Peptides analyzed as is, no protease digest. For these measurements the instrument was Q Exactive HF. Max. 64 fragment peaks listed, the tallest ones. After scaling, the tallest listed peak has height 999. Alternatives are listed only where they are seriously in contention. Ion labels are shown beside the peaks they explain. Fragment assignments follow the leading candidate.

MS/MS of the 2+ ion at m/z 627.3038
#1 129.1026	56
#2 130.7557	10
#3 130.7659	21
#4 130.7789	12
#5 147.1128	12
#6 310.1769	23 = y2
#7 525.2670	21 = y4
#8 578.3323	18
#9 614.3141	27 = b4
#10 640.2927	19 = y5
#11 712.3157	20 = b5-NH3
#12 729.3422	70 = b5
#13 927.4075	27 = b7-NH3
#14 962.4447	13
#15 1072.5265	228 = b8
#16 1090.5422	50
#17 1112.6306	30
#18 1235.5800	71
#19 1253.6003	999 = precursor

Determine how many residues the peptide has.
The peptide has 9 residues.

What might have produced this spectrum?
RRWDDSQKY - 0.99

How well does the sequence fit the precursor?
Referenced to the computed m/z of 627.3047, the error is -1.5 ppm.